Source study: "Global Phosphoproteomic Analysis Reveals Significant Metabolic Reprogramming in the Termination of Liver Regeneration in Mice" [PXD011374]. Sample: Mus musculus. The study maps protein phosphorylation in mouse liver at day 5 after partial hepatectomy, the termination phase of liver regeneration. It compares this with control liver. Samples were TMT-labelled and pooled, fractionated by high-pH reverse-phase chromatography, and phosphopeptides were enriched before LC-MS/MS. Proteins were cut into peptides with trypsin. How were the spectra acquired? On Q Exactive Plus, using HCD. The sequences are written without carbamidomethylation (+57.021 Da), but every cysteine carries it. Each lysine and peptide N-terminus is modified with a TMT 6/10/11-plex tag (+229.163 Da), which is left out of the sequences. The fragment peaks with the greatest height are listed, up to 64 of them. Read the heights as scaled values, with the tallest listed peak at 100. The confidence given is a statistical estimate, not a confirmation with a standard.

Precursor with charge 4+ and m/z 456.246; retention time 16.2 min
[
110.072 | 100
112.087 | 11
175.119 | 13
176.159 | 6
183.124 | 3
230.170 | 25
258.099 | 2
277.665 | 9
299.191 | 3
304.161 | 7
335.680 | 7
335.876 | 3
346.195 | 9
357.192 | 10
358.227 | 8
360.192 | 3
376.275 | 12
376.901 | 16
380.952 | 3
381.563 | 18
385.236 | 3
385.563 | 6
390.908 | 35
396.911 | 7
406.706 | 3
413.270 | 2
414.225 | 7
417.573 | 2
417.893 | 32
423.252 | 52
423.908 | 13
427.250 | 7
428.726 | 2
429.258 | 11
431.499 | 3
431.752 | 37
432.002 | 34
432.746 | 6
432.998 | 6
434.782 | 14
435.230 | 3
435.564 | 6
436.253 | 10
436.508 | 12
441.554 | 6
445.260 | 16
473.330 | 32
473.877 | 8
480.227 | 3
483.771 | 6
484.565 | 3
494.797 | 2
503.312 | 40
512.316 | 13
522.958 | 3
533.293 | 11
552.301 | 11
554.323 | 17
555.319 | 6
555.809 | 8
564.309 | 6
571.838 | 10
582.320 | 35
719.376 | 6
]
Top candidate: QSHHHGRLS[+79.9663]PK (99%)
Formula: C70[13C]8H127N24[15N]2O22P
Backbone bonds with an ion: 8 of 10
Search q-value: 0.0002
From protein: Coiled-coil domain containing 50 (Ccdc50, A0A668KL36)
Position in protein: 267-277
Stretches of unproven order: G6-R7, L8-S9
Assigned peaks: 376.275 y1+; 473.330 y2+; 483.771 y6++; 552.301 y7++; 414.225 y8+++; 358.227 b1+; 445.260 b2+; 582.320 b3+; 719.376 b4+; 360.192 b4++; 428.726 b5++; 357.192 b7+++; 434.782 y6-H3PO4++; 503.312 y7-H3PO4++; 571.838 y8-H3PO4++; 427.250 b2-H2O+; 564.309 b3-H2O+; 554.323 a3+; 431.752 precursor-H3PO4++++; 110.072 imm. H; 112.087 imm. R-NH3; 230.170 whole tag; 432.002 precursor-H3PO4++++ isotope